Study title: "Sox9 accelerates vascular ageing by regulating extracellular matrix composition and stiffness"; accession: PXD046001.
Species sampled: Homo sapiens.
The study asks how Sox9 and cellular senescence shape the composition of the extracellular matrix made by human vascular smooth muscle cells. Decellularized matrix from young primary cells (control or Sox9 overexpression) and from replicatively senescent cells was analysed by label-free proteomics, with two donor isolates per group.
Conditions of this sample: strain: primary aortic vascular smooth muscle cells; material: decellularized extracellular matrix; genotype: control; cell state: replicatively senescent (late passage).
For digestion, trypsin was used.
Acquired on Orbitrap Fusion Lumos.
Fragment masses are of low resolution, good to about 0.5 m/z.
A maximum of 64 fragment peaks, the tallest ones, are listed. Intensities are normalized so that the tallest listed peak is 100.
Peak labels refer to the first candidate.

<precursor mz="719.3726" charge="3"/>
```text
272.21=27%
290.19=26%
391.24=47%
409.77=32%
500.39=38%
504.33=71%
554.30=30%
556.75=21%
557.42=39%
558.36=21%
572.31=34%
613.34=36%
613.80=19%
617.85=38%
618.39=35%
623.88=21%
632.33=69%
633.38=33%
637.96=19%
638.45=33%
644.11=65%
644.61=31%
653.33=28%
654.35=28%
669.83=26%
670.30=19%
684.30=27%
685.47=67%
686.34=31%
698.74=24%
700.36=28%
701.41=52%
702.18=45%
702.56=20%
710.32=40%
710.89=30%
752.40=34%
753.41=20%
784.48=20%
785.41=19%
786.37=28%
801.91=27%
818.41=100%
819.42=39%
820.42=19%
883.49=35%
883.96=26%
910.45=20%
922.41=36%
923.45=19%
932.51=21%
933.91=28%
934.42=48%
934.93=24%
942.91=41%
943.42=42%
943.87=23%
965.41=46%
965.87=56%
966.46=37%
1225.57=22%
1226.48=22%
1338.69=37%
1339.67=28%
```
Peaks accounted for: 818.41: y6, 504.33: y4 or b9²⁺, 632.33: y5, 965.87: y16²⁺, 934.42: b16²⁺, 391.24: y3, 710.32: y11²⁺, 819.42: y6 iso1, 1338.69: b12, 613.34: b11²⁺, 883.49: b15²⁺, 633.38: y5 iso1, 409.77: y6²⁺, 554.30: b5, 1339.67: b12 iso1, 272.21: y2-H2O, 801.91: y13²⁺, 669.83: b12²⁺, 290.19: y2, 1225.57: b11, 623.88: y10²⁺, 910.45: b8
Best candidate: LLPETPSD(+57.02)PFAIWQITDR
Probability: 90%
PTMs: carbamidomethylation on D8
Chemical formula: C99H150N24O30
Calculated mass: 2155.0950 Da
Mass error: +0.5 ppm
Intensity explained: 40%
Backbone bonds with an ion: 9 of 17
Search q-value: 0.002
Protein: Collagen alpha-1(XII) chain (COL12A1, Q99715)
Precursor neutral mass: 2155.096 Da
Residues whose order the peaks leave open: P3-T5, P6-S7, P9-A11, Q14-I15, D17-R18